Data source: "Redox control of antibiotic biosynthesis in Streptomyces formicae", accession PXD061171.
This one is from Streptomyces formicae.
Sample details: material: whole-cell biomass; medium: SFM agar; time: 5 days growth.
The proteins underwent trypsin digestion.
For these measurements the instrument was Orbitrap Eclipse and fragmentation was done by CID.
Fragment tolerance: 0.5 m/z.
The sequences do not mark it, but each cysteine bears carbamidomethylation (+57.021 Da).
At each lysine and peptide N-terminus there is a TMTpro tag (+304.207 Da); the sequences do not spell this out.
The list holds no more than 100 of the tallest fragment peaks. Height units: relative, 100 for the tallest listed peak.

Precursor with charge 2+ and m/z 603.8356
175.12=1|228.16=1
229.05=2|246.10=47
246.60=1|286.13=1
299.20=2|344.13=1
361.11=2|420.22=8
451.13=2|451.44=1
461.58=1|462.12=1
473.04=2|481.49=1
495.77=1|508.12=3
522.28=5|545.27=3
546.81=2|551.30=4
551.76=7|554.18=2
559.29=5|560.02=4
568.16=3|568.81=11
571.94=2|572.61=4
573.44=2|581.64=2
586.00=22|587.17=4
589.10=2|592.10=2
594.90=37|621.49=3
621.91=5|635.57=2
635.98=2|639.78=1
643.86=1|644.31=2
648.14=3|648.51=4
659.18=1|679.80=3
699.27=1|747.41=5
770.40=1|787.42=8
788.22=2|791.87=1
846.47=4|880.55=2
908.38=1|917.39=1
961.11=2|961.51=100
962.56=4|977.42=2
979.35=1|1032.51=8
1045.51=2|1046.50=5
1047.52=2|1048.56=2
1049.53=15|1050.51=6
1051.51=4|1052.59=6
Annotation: 246.10 = y2, 420.22 = b1, 559.29 = y5, 594.90 = p-H2O++, 747.41 = b4, 787.42 = y7, 788.22 = y7 M+1, 846.47 = b5, 961.51 = b6, 962.56 = b6 M+1, 1032.51 = b7
Candidate peptides: {"DVEVVDAR": 0.99}
Modifications: only the fixed ones
Calculated monoisotopic mass: 1205.6577 Da
Bond coverage: 6 of 7
Observed mass: 1205.657 Da
Residues whose order the peaks leave open: V2-E3